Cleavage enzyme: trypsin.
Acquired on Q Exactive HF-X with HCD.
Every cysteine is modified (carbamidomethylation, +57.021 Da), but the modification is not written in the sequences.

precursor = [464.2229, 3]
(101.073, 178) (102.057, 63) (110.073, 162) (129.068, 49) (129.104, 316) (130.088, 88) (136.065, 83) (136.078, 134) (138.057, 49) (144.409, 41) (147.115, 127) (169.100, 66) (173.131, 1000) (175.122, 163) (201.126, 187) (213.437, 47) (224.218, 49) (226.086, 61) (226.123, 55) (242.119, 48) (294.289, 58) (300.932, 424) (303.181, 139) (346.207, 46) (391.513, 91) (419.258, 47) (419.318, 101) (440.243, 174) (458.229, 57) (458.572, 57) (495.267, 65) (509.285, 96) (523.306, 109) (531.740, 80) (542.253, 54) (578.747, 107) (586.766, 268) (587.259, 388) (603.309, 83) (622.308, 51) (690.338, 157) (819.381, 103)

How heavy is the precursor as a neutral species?
Subtract 1.00728 from the m/z and multiply the result by 3: 1389.647 Da.

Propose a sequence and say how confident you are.
SLQNEESYHQR, probability 99%

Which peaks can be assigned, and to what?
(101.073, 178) [imm Q] (102.057, 63) [imm E] (110.073, 162) [imm H] (129.068, 49) [?] (129.104, 316) [?] (130.088, 88) [?] (136.065, 83) [?] (136.078, 134) [imm Y] (138.057, 49) [?] (144.409, 41) [?] (147.115, 127) [?] (169.100, 66) [?] (173.131, 1000) [a2] (175.122, 163) [y1] (201.126, 187) [b2] (213.437, 47) [?] (224.218, 49) [?] (226.086, 61) [?] (226.123, 55) [?] (242.119, 48) [?] (294.289, 58) [?] (300.932, 424) [?] (303.181, 139) [y2] (346.207, 46) [?] (391.513, 91) [?] (419.258, 47) [?] (419.318, 101) [?] (440.243, 174) [y3] (458.229, 57) [?] (458.572, 57) [?] (495.267, 65) [?] (509.285, 96) [?] (523.306, 109) [?] (531.740, 80) [y8^2] (542.253, 54) [?] (578.747, 107) [?] (586.766, 268) [y9-H2O^2] (587.259, 388) [y9-NH3^2] (603.309, 83) [y4] (622.308, 51) [?] (690.338, 157) [y5] (819.381, 103) [y6]

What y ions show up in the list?
y1, y2, y3, y4, y5, y6 and y8.

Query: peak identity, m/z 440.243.
The peak at m/z 440.243 is the ion y3, which here means the last 3 residues (HQR), charge 1+.

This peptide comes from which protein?
LysR family transcriptional regulator (BTBSAS_50121, A0A1D2LPE4, Brochothrix thermosphacta), residues 81 to 91.

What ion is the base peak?
m/z: 173.131 | Ion: a2 | Description: the first 2 residues (SL), charge 1+, minus CO